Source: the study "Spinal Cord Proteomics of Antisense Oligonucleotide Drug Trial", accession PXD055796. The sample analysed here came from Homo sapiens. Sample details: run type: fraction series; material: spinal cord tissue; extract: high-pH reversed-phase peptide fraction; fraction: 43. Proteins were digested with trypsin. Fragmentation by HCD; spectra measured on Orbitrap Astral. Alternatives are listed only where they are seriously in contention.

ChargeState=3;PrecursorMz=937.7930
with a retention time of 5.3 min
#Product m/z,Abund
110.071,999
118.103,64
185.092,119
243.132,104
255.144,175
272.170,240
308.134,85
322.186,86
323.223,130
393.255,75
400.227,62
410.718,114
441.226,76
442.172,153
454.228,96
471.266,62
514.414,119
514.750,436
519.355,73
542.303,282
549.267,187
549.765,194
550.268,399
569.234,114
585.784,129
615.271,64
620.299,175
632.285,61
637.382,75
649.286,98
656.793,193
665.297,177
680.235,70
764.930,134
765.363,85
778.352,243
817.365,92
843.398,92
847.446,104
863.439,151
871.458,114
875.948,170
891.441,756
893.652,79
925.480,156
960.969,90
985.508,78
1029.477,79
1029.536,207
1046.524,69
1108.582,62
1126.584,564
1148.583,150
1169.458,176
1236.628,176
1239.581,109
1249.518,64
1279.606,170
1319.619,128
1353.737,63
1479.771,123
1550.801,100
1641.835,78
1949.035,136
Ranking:
1. [TMTpro]-DDDGALHAAC[Carbamidomethyl]QVQPSATLDAAQPR (confidence 99%)
Modified residues: a TMTpro tag on the N-terminus and carbamidomethylation on C10 | Molecular formula: C110[13C]7H188N34[15N]2O42S | Error: -0.2 ppm | Share of listed intensity explained: 57% | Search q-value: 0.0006 | From protein: Extracellular superoxide dismutase [Cu-Zn] (SOD3, P08294) | Protein positions: 54-77 | Order not shown by the fragments: D1-A5, C10-Q13, S15-A16, T17-D19, P23-R24
Ions assigned: 110.07 H immonium, 185.09 internal-PS, 255.14 y2-NH3, 272.17 y2, 322.19 internal-ALH, 400.23 y3, 471.27 y4, 514.75 b7 2+, 542.30 y5, 550.27 b8 2+, 585.78 b9 2+, 632.29 b3-H2O, 656.79 b10-H2O 2+, 778.35 b5, 843.40 b13 2+, 863.44 a6, 871.46 y8, 891.44 b6, 925.48 y9-NH3, 960.97 y18 2+, 1029.54 y10, 1108.58 y11-H2O, 1126.58 y11, 1236.63 y12-H2O